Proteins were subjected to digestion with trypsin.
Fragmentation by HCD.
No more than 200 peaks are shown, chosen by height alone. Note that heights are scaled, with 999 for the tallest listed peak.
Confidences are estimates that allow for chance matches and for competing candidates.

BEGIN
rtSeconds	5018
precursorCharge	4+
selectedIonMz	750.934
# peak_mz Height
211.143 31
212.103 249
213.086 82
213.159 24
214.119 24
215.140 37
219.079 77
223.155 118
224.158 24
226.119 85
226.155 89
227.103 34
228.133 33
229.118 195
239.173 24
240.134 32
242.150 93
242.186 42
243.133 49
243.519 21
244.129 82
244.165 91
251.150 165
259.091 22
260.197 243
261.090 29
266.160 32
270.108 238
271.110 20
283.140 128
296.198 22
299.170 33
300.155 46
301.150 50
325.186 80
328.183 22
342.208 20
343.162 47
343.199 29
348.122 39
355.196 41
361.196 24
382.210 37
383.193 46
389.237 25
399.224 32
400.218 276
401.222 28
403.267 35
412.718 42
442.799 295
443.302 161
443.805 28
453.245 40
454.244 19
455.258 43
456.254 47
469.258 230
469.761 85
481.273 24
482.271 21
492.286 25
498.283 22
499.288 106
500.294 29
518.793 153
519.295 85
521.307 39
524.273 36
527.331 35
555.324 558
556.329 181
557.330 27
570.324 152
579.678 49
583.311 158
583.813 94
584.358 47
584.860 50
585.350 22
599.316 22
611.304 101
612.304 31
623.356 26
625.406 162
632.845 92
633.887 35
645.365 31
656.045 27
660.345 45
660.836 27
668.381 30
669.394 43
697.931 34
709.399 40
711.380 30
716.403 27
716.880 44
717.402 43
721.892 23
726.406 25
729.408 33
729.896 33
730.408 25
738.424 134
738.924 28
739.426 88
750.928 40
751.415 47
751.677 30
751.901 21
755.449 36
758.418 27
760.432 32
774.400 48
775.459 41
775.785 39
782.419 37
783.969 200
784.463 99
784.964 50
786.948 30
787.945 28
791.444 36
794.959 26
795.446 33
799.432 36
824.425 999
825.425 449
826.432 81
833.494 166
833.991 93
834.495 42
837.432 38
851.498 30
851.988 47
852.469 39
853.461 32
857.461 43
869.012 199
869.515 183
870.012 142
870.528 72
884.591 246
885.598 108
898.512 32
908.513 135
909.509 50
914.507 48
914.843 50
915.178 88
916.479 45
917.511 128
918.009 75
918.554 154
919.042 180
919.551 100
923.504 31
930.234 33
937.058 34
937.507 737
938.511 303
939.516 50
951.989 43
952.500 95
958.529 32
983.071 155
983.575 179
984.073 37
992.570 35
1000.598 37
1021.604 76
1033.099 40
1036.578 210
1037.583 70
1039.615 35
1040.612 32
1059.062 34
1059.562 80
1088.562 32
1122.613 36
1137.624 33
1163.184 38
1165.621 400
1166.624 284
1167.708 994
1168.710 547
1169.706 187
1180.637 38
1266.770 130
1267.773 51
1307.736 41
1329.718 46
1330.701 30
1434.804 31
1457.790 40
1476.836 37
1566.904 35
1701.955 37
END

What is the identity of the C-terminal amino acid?
Residue: lysine (K).

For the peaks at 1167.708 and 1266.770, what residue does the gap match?
Observed difference: 99.062. Matching residue: valine (V). Residue mass: 99.068.

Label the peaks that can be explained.
824.425,b8
1167.708,y10
937.507,b9
555.324,b5
1168.710,y10 iso1
825.425,b8 iso1
1165.621,b11
938.511,b9 iso1
442.799,y7(2+)
1166.624,b11 iso1
400.218,int. VGDK
884.591,y7
260.197,y2
270.108,int. PGD
469.258,b9(2+)
1036.578,b10
783.969,y14(2+)
869.012,y16(2+)
229.118,int. DI
1169.706,y10 iso2
869.515,y16(2+) iso1
556.329,b5 iso1
983.575,y18(2+) iso1
833.494,y15(2+)
443.302,y7(2+) iso1
583.311,b11(2+)
983.071,y18(2+)
918.554,y17(2+)
518.793,b10(2+)
870.012,y16(2+) iso2
908.513,b18-18(2+)
1266.770,y11
917.511,b18(2+)
885.598,y7 iso1
611.304,int. PGDIVE
583.813,b11(2+) iso1
833.991,y15(2+) iso1
632.845,b12(2+)
915.178,b26(3+) iso2
469.761,b9(2+) iso1
519.295,b10(2+) iso1
244.129,int. DK
826.432,b8 iso2
1059.562,b21(2+) iso1
918.009,b18(2+) iso1
1037.583,b10 iso1
1267.773,y11 iso1
584.860,y10(2+) iso1
939.516,b9 iso2
914.843,b26(3+) iso1
909.509,a9
301.150,int. GDK
243.133,int. IE
579.678,y16(3+)
914.507,b26(3+)
584.358,y10(2+)
456.254,b4
343.162,int. AVGD
383.193,int. PGDI
300.155,int. EVA
242.186,y2-18
412.718,b8(2+)
834.495,y15(2+) iso2
355.196,b7(2+)
775.459,y14-17(2+)
750.928,p(4+)
709.399,b7
215.140,int. IE-28
984.073,y18(2+) iso2
755.449,y13(2+)
1566.904,y14
527.331,a5
633.887,y11(2+)
1059.062,b21(2+)
697.931,y12(2+)
228.133,int. AVG
1137.624,a11
399.224,int. VEVA
612.304,int. PGDIVE iso1
1434.804,b14
343.199,int. DKV
401.222,int. VGDK iso1
443.805,y7(2+) iso2
557.330,b5 iso2
389.237,y3
213.159,int. IV
328.183,int. DIV
271.110,int. PGD iso1

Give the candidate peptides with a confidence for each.
- ARDIVPGDIVEVAVGDKVPADLRLIEIK: 0.99
Probable second peptide in the scan: SMEAEMIQLQEELAAAERAK (3+), giving b2 219.079, b3 348.122, y6 645.365, y7 716.403, y9 958.529